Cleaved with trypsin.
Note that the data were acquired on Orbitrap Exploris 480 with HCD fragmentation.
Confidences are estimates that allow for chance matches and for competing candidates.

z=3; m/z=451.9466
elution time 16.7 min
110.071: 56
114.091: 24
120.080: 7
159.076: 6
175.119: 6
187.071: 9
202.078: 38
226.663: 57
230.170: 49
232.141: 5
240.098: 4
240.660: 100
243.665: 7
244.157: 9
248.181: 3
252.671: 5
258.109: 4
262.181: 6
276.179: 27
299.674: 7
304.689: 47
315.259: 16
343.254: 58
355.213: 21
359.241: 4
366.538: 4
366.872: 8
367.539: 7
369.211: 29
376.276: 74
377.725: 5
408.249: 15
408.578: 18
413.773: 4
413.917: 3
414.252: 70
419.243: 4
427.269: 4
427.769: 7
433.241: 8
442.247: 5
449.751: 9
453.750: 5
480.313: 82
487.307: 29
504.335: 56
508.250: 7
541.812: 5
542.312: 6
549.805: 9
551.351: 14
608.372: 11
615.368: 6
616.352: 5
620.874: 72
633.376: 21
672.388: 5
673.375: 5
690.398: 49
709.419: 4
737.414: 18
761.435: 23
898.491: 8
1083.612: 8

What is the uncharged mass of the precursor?
Taking the proton mass 1.00728 off the m/z and then multiplying by 3 gives 1352.818 Da.

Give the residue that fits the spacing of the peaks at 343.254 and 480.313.
Between the peaks lies a gap of 137.059, matching histidine (H), for which the residue mass is 137.059.

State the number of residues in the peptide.
It has 8 residues.

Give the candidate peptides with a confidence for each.
- (+229.16)-IHAGEQK(+229.16)I - probable, 90%

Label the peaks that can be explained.
240.66 b2(2+); 480.31 b2; 343.25 b1; 110.07 immonium H; 230.17 whole tag; 304.69 b4(2+); 369.21 b5(2+); 276.18 b3(2+); 114.09 y1-H2O; 737.41 b5; 315.26 a1; 551.35 b3; 608.37 b4; 433.24 b6(2+); 615.37 int EQK(+229.16); 672.39 int GEQK(+229.16); 258.11 int AGE; 709.42 a5; 240.10 int AGE-H2O